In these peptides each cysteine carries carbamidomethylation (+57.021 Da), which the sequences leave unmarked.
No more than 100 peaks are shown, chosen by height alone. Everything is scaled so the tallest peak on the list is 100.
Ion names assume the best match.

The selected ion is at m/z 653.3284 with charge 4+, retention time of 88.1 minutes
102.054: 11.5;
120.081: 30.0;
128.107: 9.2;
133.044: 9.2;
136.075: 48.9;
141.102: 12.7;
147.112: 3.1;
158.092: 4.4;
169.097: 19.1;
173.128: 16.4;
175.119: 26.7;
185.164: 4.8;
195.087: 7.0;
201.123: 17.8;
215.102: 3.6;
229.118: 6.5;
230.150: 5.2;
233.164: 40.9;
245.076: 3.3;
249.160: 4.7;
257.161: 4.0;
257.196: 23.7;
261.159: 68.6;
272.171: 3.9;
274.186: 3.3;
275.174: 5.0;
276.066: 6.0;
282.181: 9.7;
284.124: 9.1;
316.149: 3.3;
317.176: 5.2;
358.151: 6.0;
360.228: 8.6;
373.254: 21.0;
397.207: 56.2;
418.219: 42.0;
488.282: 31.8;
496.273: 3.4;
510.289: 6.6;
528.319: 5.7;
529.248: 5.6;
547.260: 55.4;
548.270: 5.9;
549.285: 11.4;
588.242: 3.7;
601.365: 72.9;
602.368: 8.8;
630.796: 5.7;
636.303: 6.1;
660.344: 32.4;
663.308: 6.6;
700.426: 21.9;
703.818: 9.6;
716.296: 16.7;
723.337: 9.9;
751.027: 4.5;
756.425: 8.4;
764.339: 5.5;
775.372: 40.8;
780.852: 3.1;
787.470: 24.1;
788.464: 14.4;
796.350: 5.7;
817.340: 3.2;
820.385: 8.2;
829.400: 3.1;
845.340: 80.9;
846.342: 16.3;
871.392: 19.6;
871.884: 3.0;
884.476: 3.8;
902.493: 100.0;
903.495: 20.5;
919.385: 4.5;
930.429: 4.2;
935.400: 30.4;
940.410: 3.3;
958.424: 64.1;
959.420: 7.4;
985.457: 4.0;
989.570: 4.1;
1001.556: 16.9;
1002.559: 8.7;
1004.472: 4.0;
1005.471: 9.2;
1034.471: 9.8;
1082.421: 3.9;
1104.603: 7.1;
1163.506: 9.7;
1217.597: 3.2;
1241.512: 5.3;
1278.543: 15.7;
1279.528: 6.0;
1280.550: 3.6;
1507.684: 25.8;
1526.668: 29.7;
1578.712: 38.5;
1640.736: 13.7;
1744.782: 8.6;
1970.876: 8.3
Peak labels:
102.054,imm E
120.081,imm F
133.044,imm C(cam)
136.075,imm Y
158.092,y_1-NH3
175.119,y_1
233.164,a_2
261.159,b_2
282.181,internal PAI
360.228,b_3
397.207,internal PAID
418.219,y_3
510.289,internal PAIDL
528.319,b_5
529.248,y_4-H2O
547.260,y_4
660.344,y_5
703.818,y_11++
751.027,y_19+++
756.425,b_7
775.372,y_6
780.852,y_13-H2O++
871.392,y_14++
935.400,y_7
985.457,y_16++
1034.471,y_8
1163.506,y_9
1278.543,y_10
1507.684,y_12
1578.712,y_13
Leading candidate: IFVPAIDLYATKDEVCDIEGWR (firm)
Chemical formula: C119H180N28O36S; Protein match: Cytosol aminopeptidase (S-Lap1, Q9VSM6); Position in protein: 198-219; Taxon: Drosophila melanogaster; Order not fixed by the main ion series: I1-F2, P4-A5, G20-W21
Another precursor seems to contribute: GHYTEGAELVDSVLDVVR (3+), giving b_2 195.087, y_2 274.186, b_3 358.151, y_3 373.254, y_4 488.282, b_5 588.242, y_5 601.365, b_7 716.296, y_7 787.470, b_8 845.340, y_8 902.493, b_9 958.424, y_9 1001.556

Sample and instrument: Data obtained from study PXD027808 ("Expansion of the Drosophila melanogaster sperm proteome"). This one is from Drosophila melanogaster. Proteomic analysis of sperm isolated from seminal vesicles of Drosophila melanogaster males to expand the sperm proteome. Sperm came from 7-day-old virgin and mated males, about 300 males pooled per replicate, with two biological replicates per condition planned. Sample details: strain: w1118; material: sperm from seminal vesicles; time: 7 days old; medium: cornmeal medium. enzyme=trypsin. The instrument was Q Exactive.